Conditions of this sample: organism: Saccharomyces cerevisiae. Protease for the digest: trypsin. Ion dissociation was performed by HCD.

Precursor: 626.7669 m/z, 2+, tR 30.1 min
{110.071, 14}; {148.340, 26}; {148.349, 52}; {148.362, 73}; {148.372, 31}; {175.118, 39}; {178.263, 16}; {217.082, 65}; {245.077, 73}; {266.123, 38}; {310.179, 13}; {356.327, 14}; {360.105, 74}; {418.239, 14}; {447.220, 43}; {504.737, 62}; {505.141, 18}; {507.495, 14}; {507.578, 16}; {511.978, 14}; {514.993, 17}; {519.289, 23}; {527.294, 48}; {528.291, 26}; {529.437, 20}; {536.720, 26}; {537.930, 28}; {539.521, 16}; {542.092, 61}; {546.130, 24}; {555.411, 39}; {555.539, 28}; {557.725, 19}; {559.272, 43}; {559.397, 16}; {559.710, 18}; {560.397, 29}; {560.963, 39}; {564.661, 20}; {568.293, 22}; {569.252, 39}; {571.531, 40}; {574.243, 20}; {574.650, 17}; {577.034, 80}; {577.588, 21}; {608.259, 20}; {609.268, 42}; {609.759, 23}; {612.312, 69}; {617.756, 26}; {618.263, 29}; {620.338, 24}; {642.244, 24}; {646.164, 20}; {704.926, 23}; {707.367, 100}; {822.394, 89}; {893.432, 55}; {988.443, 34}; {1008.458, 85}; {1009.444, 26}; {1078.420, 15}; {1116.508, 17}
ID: DEDADSTTKDR [very strong]
Modified residues: none | Formula: C47H77N15O25 | Calculated monoisotopic mass: 1251.5215 Da | Backbone bonds with an ion: 9 of 10 | Measured neutral mass: 1251.519 Da | Residues the ladder does not order: K9-D10
Annotation: y1 (175.118), y3 (418.239), y4 (519.289), y5 (620.338), y6 (707.367), y7 (822.394), y8 (893.432), y8^2 (447.220), y9 (1008.458), y9^2 (504.737), y10^2 (569.252), b2 (245.077), b3 (360.105), b10 (1078.420), a2 (217.082), precursor-H2O^2 (617.756), precursor-NH3^2 (618.263)